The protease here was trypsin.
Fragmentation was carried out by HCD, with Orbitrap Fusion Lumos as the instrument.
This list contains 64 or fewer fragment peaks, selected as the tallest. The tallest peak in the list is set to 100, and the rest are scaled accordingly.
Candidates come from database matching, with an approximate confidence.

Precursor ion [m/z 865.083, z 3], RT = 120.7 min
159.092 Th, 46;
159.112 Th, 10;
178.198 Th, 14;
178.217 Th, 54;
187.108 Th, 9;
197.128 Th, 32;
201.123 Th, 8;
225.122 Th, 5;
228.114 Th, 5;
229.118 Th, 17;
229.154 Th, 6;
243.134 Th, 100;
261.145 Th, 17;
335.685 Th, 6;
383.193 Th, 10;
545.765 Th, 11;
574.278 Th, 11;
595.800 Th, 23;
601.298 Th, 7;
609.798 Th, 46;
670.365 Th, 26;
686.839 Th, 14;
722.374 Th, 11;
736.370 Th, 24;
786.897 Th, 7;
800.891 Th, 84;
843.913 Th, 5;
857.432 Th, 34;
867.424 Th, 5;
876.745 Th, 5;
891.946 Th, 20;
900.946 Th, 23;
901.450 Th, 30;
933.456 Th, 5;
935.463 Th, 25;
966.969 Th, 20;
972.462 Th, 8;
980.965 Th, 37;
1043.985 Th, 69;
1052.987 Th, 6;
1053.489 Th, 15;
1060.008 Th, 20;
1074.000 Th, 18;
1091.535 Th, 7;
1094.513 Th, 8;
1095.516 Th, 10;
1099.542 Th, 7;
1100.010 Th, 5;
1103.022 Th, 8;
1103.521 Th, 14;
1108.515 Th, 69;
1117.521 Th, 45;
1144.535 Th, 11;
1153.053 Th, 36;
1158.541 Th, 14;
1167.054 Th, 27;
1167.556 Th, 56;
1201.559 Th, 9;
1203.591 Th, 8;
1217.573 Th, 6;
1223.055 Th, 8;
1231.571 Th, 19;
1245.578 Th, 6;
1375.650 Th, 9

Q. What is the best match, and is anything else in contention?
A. {"ERRLDYQEGAPGVEISC[+57.0215]WSVEL": "almost certain, 99%"}

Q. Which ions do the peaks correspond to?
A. y2 261.145 | y12 1375.650 | b5 670.365 | b5^2 335.685 | b8^2 545.765 | b9^2 574.278 | b10^2 609.798 | b12^2 686.839 | b13^2 736.370 | b14^2 800.891 | b15^2 857.432 | b16^2 900.946 | b17^2 980.965 | b18^2 1074.000 | b19^2 1117.521 | b20^2 1167.054 | b21^2 1231.571 | y2-18 243.134 | b10-17 1201.559 | b16-18^2 891.946 | b19-18^2 1108.515 | b20-17^2 1158.541 | b21-17^2 1223.055 | int(SV-28) 159.112 | int(SV) 187.108 | int(IS) 201.123 | int(LD) 229.118 | int(PGVE) 383.193 | imm(W) 159.092 | b16^2 iso1 901.450 | b20^2 iso1 1167.556

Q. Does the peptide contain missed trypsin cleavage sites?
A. Yes: after R2 and R3 (2 in all).

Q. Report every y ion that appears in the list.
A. y2 and y12.

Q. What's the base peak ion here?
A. That peak, m/z 243.134, is y2-18: the last 2 residues (EL), charge 1+ after loss of water.

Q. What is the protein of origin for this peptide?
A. Inter-alpha-trypsin inhibitor heavy chain 4 (EGK_11564, G7ML30), residues 910 to 931 (not unique: other genes encoding it, 1).